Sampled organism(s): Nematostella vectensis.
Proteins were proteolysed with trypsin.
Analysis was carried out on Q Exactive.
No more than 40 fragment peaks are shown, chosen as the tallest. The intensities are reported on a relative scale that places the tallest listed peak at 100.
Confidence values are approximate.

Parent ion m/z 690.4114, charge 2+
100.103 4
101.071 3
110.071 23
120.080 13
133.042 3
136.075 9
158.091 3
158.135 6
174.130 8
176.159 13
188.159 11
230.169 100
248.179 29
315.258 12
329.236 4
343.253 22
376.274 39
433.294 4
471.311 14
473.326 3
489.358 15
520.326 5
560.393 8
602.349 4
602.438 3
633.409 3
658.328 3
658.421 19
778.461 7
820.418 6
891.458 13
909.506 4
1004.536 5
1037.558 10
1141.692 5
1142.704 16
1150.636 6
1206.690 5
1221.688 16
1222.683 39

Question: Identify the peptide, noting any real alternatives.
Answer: [TMT6plex]-LQMSMAIK[TMT6plex]
Certainty: very high
Lower-ranked matches: none

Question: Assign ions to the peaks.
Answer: 376.27 (y1); 489.36 (y2); 560.39 (y3); 778.46 (y5); 909.51 (y6); 1037.56 (y7); 343.25 (b1); 471.31 (b2); 602.35 (b3); 820.42 (b5); 891.46 (b6); 1004.54 (b7); 315.26 (a1); 101.07 (Imm-Q); 230.17 (intact tag)

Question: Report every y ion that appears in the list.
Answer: y1, y2, y3, y5, y6 and y7.

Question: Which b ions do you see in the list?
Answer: b1, b2, b3, b5, b6 and b7.

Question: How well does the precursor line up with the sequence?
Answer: The m/z should be 690.4114 in theory, so the error is 0.0 ppm.

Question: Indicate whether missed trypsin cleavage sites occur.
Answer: No site was missed.